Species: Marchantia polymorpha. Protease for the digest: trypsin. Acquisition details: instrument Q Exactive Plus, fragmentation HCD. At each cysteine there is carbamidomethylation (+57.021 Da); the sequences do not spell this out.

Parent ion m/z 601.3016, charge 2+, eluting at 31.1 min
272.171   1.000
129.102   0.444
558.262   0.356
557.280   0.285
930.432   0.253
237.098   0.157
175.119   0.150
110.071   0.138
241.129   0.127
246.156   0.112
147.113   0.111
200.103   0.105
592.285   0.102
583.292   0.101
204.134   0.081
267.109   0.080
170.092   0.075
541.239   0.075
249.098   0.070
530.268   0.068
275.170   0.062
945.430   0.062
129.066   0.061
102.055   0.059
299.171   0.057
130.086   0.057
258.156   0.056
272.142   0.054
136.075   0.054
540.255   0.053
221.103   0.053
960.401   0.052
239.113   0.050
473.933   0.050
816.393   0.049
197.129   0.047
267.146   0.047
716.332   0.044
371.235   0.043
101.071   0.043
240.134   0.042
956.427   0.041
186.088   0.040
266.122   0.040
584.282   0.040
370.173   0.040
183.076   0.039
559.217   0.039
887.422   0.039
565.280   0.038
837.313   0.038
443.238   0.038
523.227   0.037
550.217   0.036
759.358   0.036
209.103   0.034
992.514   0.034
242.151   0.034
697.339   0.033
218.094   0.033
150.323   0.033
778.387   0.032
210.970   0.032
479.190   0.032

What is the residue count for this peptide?
It has 10 residues.

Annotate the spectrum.
y1 175.119 | y2 272.171 | y7 759.358 | y8 887.422 | b3 443.238 | b4 530.268 | b6 716.332 | b8 930.432 | y3-NH3 370.173 | b5-H2O 583.292 | b5-NH3 584.282 | prec-H2O++ 592.285 | imm Q 101.071

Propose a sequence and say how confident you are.
KWQSADVDPR [99%]

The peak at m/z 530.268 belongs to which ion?
m/z 530.268 corresponds to b4, i.e. the first 4 residues (KWQS), charge 1+.

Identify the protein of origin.
Dymeclin (AXG93_786s1000, A0A176WKD3), residues 798 to 807.